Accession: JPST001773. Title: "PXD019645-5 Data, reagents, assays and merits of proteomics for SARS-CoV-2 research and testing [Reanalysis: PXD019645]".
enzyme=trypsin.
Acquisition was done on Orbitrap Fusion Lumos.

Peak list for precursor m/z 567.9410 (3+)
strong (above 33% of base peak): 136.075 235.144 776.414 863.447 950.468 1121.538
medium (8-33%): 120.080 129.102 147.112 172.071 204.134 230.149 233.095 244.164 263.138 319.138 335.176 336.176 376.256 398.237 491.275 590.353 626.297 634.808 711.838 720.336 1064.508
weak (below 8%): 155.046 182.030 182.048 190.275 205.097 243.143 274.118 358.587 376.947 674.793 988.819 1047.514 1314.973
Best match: YVGNFGNSSGEVDTKK
Posterior probability: 0.99
Other candidates: none
Modifications: none
Chemical formula: C73H112N20O27
Monoisotopic mass: 1700.8006 Da
Precursor mass error: +0.3 ppm
Backbone bonds with an ion: 11 of 15
Measured neutral mass: 1700.801 Da
Order taken from the database: Y1-V2, G3-N4, G10-E11, T14-K15
Fragment matches: 120.080: imm F | 129.102: y1-H2O+ | 136.075: imm Y | 147.112: y1+ | 172.071: internal-GN | 205.097: internal-FG | 230.149: internal-TK | 235.144: a2+ | 263.138: b2+ | 319.138: internal-GNF | 376.256: y3+ | 491.275: y4+ | 590.353: y5+ | 626.297: y12-NH3++ | 634.808: y12++ | 711.838: y14-NH3++ | 720.336: y14++ | 776.414: y7+ | 863.447: y8+ | 950.468: y9+ | 1047.514: y10-NH3+ | 1064.508: y10+ | 1121.538: y11+